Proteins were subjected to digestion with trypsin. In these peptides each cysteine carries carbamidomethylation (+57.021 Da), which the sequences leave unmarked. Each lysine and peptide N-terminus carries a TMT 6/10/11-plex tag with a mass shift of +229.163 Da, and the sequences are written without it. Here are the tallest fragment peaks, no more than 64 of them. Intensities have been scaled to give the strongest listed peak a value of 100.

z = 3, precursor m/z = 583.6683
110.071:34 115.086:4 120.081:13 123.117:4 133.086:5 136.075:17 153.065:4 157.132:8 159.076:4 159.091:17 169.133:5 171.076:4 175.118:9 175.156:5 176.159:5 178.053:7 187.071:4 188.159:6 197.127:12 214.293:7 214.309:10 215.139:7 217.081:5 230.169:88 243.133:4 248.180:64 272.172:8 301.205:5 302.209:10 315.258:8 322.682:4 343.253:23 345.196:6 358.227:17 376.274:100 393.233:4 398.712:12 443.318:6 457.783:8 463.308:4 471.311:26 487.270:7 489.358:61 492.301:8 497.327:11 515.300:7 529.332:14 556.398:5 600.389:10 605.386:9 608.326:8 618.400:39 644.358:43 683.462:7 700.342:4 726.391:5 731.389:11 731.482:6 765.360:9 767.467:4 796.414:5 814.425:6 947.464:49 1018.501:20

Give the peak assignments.
y1 +K (376.274) | y2 +L (489.358) | y3 +E (618.400) | y4 +L (731.482) | b1 +I (343.253) | b2 +W (529.332) | b3 +D (644.358) | b4 +S (731.389) | b6 +TD (947.464) | b7 +A (1018.501) | y3-H2O (600.389) | b5-H2O (814.425) | a1 (315.258) | int. DA-CO (159.076) | int. DA (187.071) | int. LE-CO (215.139) | int. TD (217.081) | int. LE (243.133) | Imm-W (159.091) | whole tag (230.169)

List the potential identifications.
* IWDSTDALELK (prob. 99%)

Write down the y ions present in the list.
y1, y2, y3 and y4.

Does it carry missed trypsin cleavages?
None present.

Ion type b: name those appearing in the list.
b1, b2, b3, b4, b6 and b7.